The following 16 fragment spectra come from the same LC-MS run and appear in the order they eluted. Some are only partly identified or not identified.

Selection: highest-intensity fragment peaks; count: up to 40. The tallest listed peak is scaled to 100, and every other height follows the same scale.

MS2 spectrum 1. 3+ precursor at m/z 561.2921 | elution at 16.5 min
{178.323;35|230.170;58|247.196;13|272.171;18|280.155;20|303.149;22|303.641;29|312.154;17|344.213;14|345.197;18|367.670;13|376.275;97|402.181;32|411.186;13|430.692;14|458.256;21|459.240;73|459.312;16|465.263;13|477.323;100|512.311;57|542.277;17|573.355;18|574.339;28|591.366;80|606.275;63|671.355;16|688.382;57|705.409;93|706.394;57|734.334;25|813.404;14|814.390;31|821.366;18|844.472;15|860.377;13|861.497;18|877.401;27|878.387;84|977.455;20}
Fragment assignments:
m/z 376.275: y1
m/z 477.323: y2
m/z 591.366: y3
m/z 705.409: y4
m/z 861.497: y6
m/z 345.197: b1
m/z 459.240: b2
m/z 606.275: b3
m/z 734.334: b4
m/z 821.366: b5
m/z 878.387: b6
m/z 977.455: b7
m/z 459.312: y2-18
m/z 573.355: y3-18
m/z 574.339: y3-17
m/z 688.382: y4-17
m/z 844.472: y6-17
m/z 542.277: b3-64
m/z 814.390: b6-64
m/z 860.377: b6-18
m/z 230.170: cleaved tag
What it could be:
* [TMT6plex]-N[Deamidated]NM[Oxidation]QSGVNNTK[TMT6plex] (confidence 60%)
* [TMT6plex]-NN[Deamidated]M[Oxidation]QSGVNNTK[TMT6plex] (confidence 40%)

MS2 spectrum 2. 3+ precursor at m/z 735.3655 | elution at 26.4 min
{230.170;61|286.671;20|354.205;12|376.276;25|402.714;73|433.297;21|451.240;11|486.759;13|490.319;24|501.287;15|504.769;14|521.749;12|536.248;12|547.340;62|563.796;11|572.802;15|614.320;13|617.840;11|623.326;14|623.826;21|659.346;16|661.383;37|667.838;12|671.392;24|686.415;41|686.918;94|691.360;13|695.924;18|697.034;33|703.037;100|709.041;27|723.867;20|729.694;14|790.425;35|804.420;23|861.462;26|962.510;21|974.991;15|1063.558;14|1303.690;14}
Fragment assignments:
m/z 376.276: y1
m/z 433.297: y2
m/z 490.319: y3
m/z 547.340: y4
m/z 661.383: y5
m/z 790.425: y6
m/z 861.462: y7
m/z 962.510: y8
m/z 1063.558: y9
m/z 286.671: b3^2
m/z 804.420: b5-98
m/z 402.714: b5-98^2
m/z 451.240: b6-98^2
m/z 486.759: b7-98^2
m/z 572.802: b9-98^2
m/z 623.326: b10-98^2
m/z 729.694: precursor-17^3
m/z 230.170: cleaved tag
m/z 623.826: b10-98^2+i
What it could be:
* [TMT6plex]-GREYS[Phospho]PAATTAENGGGK[TMT6plex] (confidence 99%)

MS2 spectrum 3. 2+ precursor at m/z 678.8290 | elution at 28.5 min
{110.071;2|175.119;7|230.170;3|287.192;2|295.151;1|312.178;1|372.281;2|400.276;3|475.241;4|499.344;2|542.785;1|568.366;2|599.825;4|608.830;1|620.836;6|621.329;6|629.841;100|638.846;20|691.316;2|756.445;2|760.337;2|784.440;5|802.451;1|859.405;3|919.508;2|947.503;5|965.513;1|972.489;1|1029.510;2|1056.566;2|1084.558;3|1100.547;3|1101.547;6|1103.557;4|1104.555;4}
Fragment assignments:
m/z 175.119: y1
m/z 312.178: y2
m/z 475.241: y3
m/z 691.316: y5
m/z 287.192: b1
m/z 400.276: b2
m/z 499.344: b3
m/z 295.151: y2-17
m/z 760.337: y6-98
m/z 859.405: y7-98
m/z 972.489: y8-98
m/z 568.366: b4-98
m/z 784.440: b6-98
m/z 947.503: b7-98
m/z 1084.558: b8-98
m/z 542.785: b8-98^2
m/z 372.281: a2
m/z 629.841: precursor-98^2
m/z 110.071: H immonium
m/z 230.170: cleaved tag
What it could be:
* [TMT6plex]-GIVS[Phospho]SEYHR (confidence 98%)

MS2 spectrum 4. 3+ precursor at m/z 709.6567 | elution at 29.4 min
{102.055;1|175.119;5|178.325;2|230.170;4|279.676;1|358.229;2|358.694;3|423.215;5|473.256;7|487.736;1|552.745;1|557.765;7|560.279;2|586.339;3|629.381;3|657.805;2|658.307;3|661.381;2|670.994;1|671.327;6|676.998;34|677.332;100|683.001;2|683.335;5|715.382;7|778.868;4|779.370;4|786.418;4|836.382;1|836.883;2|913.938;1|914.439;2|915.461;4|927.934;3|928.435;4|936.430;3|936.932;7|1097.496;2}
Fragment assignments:
m/z 175.119: y1
m/z 560.279: y4
m/z 358.694: y5^2
m/z 423.215: y6^2
m/z 487.736: y7^2
m/z 358.229: b1
m/z 473.256: b2
m/z 586.339: b3
m/z 715.382: b4
m/z 786.418: b5
m/z 915.461: b6
m/z 557.765: y9-98^2
m/z 657.805: y11-98^2
m/z 778.868: y13-98^2
m/z 836.382: y14-98^2
m/z 927.934: b14-98^2
m/z 676.998: precursor-98^3
m/z 102.055: E immonium
m/z 230.170: cleaved tag
m/z 658.307: y11-98^2+i
m/z 779.370: y13-98^2+i
m/z 836.883: y14-98^2+i
m/z 928.435: b14-98^2+i
What it could be:
* [TMT6plex]-QDIEAEAS[Phospho]EERQQER (confidence 99%)

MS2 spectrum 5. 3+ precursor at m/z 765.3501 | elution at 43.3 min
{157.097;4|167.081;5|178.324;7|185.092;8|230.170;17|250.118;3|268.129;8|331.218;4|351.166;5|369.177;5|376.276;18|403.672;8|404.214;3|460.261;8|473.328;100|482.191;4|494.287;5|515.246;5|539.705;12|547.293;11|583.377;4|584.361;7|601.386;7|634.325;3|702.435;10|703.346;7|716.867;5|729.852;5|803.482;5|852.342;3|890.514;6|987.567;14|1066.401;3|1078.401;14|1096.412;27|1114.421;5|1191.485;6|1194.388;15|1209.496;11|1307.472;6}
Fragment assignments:
m/z 376.276: y1
m/z 473.328: y2
m/z 601.386: y3
m/z 702.435: y4
m/z 803.482: y5
m/z 890.514: y6
m/z 987.567: y7
m/z 494.287: y7^2
m/z 331.218: b1
m/z 460.261: b2
m/z 1194.388: b8
m/z 1307.472: b9
m/z 583.377: y3-18
m/z 584.361: y3-17
m/z 703.346: b5-98
m/z 852.342: b6-98
m/z 1096.412: b8-98
m/z 1209.496: b9-98
m/z 157.097: internal PS-28
m/z 167.081: internal PS-18
m/z 185.092: internal PS
m/z 515.246: internal PSTTQ
m/z 230.170: cleaved tag
What it could be:
* [TMT6plex]-TQ[Deamidated]S[Phospho]SSC[Methylthio]EDLPSTTQPK[TMT6plex] (confidence 90%)

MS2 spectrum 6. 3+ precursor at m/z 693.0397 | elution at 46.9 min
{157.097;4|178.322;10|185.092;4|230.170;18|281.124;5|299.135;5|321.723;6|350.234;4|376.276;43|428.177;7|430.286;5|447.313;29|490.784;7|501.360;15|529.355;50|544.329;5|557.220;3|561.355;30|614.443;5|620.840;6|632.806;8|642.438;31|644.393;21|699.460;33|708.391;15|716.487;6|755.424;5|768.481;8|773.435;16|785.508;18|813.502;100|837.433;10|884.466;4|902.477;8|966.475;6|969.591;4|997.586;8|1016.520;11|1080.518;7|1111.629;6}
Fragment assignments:
m/z 376.276: y1
m/z 447.313: y2
m/z 561.355: y3
m/z 708.391: y4
m/z 837.433: y5
m/z 966.475: y6
m/z 1080.518: y7
m/z 632.806: y9^2
m/z 430.286: b1
m/z 529.355: b2
m/z 642.438: b3
m/z 321.723: b3^2
m/z 699.460: b4
m/z 350.234: b4^2
m/z 813.502: b5
m/z 997.586: b7
m/z 1111.629: b8
m/z 620.840: b9^2
m/z 544.329: y3-17
m/z 644.393: y4-64
m/z 773.435: y5-64
m/z 902.477: y6-64
m/z 1016.520: y7-64
m/z 490.784: b7-17^2
m/z 501.360: a2
m/z 614.443: a3
m/z 785.508: a5
m/z 969.591: a7
m/z 157.097: internal PS-28
m/z 185.092: internal PS
m/z 281.124: internal NPS-18
m/z 299.135: internal NPS
m/z 428.177: internal PSNE
m/z 557.220: internal PSNEE
m/z 230.170: cleaved tag
What it could be:
* [TMT6plex]-K[Lactyl]VLGNPSNEEM[Oxidation]NAK[TMT6plex] (confidence 75%)

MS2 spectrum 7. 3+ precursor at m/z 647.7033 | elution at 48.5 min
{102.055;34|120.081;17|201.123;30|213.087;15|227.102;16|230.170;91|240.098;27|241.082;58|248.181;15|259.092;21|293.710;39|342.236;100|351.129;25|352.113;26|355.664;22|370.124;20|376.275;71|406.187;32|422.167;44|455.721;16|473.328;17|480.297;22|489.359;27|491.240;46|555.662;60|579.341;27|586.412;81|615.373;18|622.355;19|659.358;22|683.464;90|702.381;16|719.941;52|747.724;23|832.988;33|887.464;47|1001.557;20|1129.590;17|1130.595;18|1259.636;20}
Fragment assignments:
m/z 659.358: y5
m/z 1129.590: y9
m/z 683.464: b4
m/z 719.941: b10^2
m/z 102.055: E immonium
m/z 230.170: cleaved tag
m/z 1130.595: y9+i
What it could be:
* [TMT6plex]-IQLVEEELVRAQER (confidence 40%)
* [TMT6plex]-QVTGRFEEEFIK[TMT6plex] (confidence 15%)

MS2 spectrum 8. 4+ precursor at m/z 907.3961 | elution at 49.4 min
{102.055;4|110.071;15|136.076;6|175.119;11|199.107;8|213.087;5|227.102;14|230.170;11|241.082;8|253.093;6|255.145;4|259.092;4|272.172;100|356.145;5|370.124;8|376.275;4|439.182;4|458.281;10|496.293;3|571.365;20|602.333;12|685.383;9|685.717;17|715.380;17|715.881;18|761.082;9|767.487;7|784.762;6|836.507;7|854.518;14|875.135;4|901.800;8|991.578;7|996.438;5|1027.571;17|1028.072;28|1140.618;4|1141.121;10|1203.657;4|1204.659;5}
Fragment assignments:
m/z 175.119: y1
m/z 272.172: y2
m/z 996.438: y8
m/z 458.281: b2
m/z 571.365: b3
m/z 767.487: b5
m/z 255.145: y2-17
m/z 836.507: b6-98
m/z 199.107: internal PE-28
m/z 213.087: internal PD
m/z 227.102: internal PE
m/z 241.082: internal EE-18
m/z 253.093: internal HD
m/z 259.092: internal EE
m/z 439.182: internal PDPE
m/z 102.055: E immonium
m/z 110.071: H immonium
m/z 136.076: Y immonium
m/z 230.170: cleaved tag
What it could be:
* [TMT6plex]-VQ[Deamidated]IPVS[Phospho]HPDPEPVSDNEDDSYDEEVHDPR (confidence 70%)

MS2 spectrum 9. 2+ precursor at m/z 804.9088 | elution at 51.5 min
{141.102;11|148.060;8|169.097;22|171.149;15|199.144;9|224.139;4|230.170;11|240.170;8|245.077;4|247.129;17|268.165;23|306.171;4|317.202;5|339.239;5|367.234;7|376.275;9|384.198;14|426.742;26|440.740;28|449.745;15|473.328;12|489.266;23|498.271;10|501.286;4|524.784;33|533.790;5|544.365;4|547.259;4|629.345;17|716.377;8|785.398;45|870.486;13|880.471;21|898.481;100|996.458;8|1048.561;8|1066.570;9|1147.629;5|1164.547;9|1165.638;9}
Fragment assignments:
m/z 148.060: y1
m/z 247.129: y2
m/z 317.202: b1
m/z 501.286: b3
m/z 629.345: b4
m/z 716.377: b5
m/z 996.458: b7
m/z 1164.547: b9
m/z 785.398: b6-98
m/z 898.481: b7-98
m/z 1066.570: b9-98
m/z 1165.638: b10-98
m/z 141.102: internal PA-28
m/z 169.097: internal PA
m/z 171.149: internal VV-28
m/z 199.144: internal VV
m/z 268.165: internal PAV
m/z 367.234: internal PAVV
m/z 230.170: cleaved tag
What it could be:
* [TMT6plex]-SPSQSS[Phospho]LPAVVVE (confidence 95%)

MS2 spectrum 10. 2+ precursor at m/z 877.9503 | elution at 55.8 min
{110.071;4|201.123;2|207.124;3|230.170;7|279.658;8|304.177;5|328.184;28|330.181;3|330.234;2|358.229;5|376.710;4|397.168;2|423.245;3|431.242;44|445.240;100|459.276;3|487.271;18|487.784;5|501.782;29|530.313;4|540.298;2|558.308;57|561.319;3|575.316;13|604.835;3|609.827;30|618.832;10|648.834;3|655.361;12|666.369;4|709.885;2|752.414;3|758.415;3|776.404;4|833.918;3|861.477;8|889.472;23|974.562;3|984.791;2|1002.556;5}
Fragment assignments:
m/z 358.229: b1
m/z 487.271: b2
m/z 558.308: b3
m/z 655.361: b4
m/z 752.414: b5
m/z 889.472: b6
m/z 1002.556: b7
m/z 501.782: b7^2
m/z 575.316: b8^2
m/z 618.832: b9^2
m/z 776.404: b12^2
m/z 540.298: b3-18
m/z 609.827: b9-18^2
m/z 666.369: b10-18^2
m/z 709.885: b11-18^2
m/z 330.234: a1
m/z 459.276: a2
m/z 530.313: a3
m/z 861.477: a6
m/z 974.562: a7
m/z 201.123: internal SI
m/z 110.071: H immonium
m/z 230.170: cleaved tag
What it could be:
* [TMT6plex]-QEAPPHIFSISDNA (confidence 99%)

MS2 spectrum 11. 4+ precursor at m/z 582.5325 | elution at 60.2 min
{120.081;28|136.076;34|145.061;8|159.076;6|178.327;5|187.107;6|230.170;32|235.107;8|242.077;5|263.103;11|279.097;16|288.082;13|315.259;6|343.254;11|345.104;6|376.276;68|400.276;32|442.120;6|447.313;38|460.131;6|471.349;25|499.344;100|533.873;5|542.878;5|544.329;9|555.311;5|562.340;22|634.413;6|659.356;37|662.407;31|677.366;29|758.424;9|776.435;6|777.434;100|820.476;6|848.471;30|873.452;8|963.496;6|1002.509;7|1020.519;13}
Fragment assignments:
m/z 376.276: y1
m/z 447.313: y2
m/z 562.340: y3
m/z 677.366: y4
m/z 776.435: y5
m/z 873.452: y6
m/z 343.254: b1
m/z 400.276: b2
m/z 499.344: b3
m/z 662.407: b4
m/z 777.434: b5
m/z 848.471: b6
m/z 963.496: b7
m/z 1020.519: b8
m/z 544.329: y3-18
m/z 659.356: y4-18
m/z 758.424: y5-18
m/z 1002.509: b8-18
m/z 315.259: a1
m/z 471.349: a3
m/z 634.413: a4
m/z 820.476: a6
m/z 235.107: internal DF-28
m/z 263.103: internal DF
m/z 279.097: internal YD
m/z 288.082: internal DGD
m/z 345.104: internal DGDG
m/z 120.081: F immonium
m/z 136.076: Y immonium
m/z 230.170: cleaved tag
What it could be:
* [TMT6plex]-LGVYDADGDGDFD[Dehydrated]VDDAK[TMT6plex] (confidence 30%)
* [TMT6plex]-LGVYDADGDGDFDVD[Dehydrated]DAK[TMT6plex] (confidence 20%)
* [TMT6plex]-LGVYDADGD[Dehydrated]GDFDVDDAK[TMT6plex] (confidence 15%)
* [TMT6plex]-LGVYDADGDGD[Dehydrated]FDVDDAK[TMT6plex] (confidence 15%)

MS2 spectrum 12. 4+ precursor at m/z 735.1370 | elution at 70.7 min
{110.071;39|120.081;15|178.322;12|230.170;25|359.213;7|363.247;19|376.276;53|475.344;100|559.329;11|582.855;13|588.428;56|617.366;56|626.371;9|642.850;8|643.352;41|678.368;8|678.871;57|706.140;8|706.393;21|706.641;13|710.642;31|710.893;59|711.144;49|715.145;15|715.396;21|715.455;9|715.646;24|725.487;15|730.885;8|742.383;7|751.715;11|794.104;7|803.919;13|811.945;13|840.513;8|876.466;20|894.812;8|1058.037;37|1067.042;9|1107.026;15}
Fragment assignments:
m/z 376.276: y1
m/z 475.344: y2
m/z 588.428: y3
m/z 725.487: y4
m/z 363.247: y4^2
m/z 840.513: y5
m/z 359.213: b1
m/z 559.329: b3
m/z 706.393: b4
m/z 582.855: b6^2
m/z 617.366: b7-98^2
m/z 110.071: H immonium
m/z 120.081: F immonium
m/z 230.170: cleaved tag
What it could be:
* [TMT6plex]-ETVFTK[TMT6plex]S[Phospho]PYQEFTDHLVK[TMT6plex] with an M+1 precursor (confidence 50%)
* [TMT6plex]-ETVFTK[TMT6plex]SPY[Phospho]Q[Deamidated]EFTDHLVK[TMT6plex] (confidence 20%)
* [TMT6plex]-ETVFTK[TMT6plex]SPY[Phospho]QEFTDHLVK[TMT6plex] with an M+1 precursor (confidence 20%)

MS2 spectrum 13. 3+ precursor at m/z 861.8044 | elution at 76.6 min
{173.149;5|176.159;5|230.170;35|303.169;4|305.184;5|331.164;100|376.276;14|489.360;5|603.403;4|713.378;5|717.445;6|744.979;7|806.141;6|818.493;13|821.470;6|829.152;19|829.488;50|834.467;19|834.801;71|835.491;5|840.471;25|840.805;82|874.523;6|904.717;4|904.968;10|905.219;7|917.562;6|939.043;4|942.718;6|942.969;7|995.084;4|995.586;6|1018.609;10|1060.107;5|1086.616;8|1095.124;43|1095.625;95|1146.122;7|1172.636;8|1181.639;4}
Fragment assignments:
m/z 376.276: y1
m/z 489.360: y2
m/z 603.403: y3
m/z 717.445: y4
m/z 818.493: y5
m/z 917.562: y6
m/z 1018.609: y7
m/z 744.979: y9^2
m/z 995.084: y13^2
m/z 230.170: cleaved tag
m/z 995.586: y13^2+i
What it could be:
* [TMT6plex]-C[Methylthio]SELEEELK[TMT6plex]TVTNNLK[TMT6plex] (confidence 40%)

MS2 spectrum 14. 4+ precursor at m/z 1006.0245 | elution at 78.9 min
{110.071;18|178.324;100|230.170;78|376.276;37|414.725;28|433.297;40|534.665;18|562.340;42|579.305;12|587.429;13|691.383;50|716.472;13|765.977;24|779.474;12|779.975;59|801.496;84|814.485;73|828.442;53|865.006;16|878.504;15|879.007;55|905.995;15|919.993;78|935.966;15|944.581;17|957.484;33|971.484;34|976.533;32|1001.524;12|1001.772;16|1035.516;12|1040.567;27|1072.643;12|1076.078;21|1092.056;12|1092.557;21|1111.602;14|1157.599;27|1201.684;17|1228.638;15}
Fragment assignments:
m/z 376.276: y1
m/z 433.297: y2
m/z 562.340: y3
m/z 691.383: y4
m/z 828.442: y5
m/z 414.725: y5^2
m/z 957.484: y6
m/z 1157.599: y8
m/z 579.305: y8^2
m/z 1228.638: y9
m/z 935.966: y15^2
m/z 971.484: y16^2
m/z 1035.516: y17^2
m/z 1092.056: y18^2
m/z 587.429: b1
m/z 716.472: b2
m/z 944.581: b4
m/z 1072.643: b5
m/z 1201.684: b6
m/z 779.975: b7^2
m/z 110.071: H immonium
m/z 230.170: cleaved tag
m/z 1092.557: y18^2+i
What it could be:
* [TMT6plex]-K[TMT6plex]Q[Deamidated]VEQEK[TMT6plex]C[Methylthio]ELQAALEEAEASLEHEEGK[TMT6plex] with an M+2 precursor (confidence 90%)

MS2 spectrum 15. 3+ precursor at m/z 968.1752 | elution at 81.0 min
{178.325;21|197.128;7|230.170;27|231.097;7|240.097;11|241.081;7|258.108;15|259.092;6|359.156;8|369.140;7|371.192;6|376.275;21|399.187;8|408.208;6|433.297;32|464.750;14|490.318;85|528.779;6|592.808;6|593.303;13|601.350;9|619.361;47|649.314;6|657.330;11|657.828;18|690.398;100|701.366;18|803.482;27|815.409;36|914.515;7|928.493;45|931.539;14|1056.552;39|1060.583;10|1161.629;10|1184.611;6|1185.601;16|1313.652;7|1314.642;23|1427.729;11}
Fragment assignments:
m/z 376.275: y1
m/z 433.297: y2
m/z 490.318: y3
m/z 619.361: y4
m/z 690.398: y5
m/z 803.482: y6
m/z 931.539: y7
m/z 1060.583: y8
m/z 1161.629: y9
m/z 701.366: b3
m/z 815.409: b4
m/z 408.208: b4^2
m/z 928.493: b5
m/z 464.750: b5^2
m/z 1056.552: b6
m/z 528.779: b6^2
m/z 1184.611: b7
m/z 592.808: b7^2
m/z 1313.652: b8
m/z 657.330: b8^2
m/z 601.350: y4-18
m/z 914.515: y7-17
m/z 231.097: internal TE
m/z 240.097: internal QE-18
m/z 258.108: internal QE
m/z 359.156: internal TEQ
m/z 371.192: internal QEI
m/z 230.170: cleaved tag
m/z 657.828: b8^2+i
What it could be:
* [TMT6plex]-ENK[Succinyl]NLQQEISDLTEQIAEGGK[TMT6plex] (confidence 90%)

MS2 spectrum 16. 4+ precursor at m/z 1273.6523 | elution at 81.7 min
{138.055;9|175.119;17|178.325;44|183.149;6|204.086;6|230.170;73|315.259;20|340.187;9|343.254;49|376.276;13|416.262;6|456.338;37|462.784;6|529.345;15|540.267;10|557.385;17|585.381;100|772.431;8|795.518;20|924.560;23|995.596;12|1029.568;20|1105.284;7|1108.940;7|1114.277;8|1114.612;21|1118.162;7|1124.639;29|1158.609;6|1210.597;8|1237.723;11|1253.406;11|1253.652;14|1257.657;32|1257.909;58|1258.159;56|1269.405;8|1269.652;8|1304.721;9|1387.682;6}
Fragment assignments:
m/z 175.119: y1
m/z 416.262: y3
m/z 529.345: y4
m/z 772.431: y6
m/z 1029.568: y9
m/z 1158.609: y10
m/z 1387.682: y12
m/z 343.254: b1
m/z 456.338: b2
m/z 585.381: b3
m/z 795.518: b5
m/z 924.560: b6
m/z 995.596: b7
m/z 1124.639: b8
m/z 1237.723: b9
m/z 1114.277: b23^3
m/z 315.259: a1
m/z 557.385: a3
m/z 340.187: internal LEP
m/z 540.267: internal PLEAE
m/z 230.170: cleaved tag
m/z 1114.612: b23^3+i
What it could be:
* [TMT6plex]-LLEPLEAEIQQGVNLK[TMT6plex]EEDFNK[TMT6plex]DM[Oxidation]SEDNEGTVNELLQR with an M+1 precursor (confidence 30%)
* [TMT6plex]-LLEPLEAEIQQGVN[Deamidated]LK[TMT6plex]EEDFNK[TMT6plex]DM[Oxidation]SEDNEGTVNELLQR (confidence 20%)
* [TMT6plex]-LLEPLEAEIQ[Deamidated]QGVNLK[TMT6plex]EEDFNK[TMT6plex]DM[Oxidation]SEDNEGTVNELLQR (confidence 15%)
* [TMT6plex]-LLEPLEAEIQQ[Deamidated]GVNLK[TMT6plex]EEDFNK[TMT6plex]DM[Oxidation]SEDNEGTVNELLQR (confidence 15%)

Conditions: Sample organism: Mus musculus. Sample conditions: strain: C57BL/6J; material: quadriceps muscle; extract: TiO2 phosphopeptide enrichment (acetyl-lysine flow-through); sex: male; mixed groups: young, aged, aged + Corylin, pooled reference. The protease here was trypsin. MS used: Orbitrap Fusion Lumos.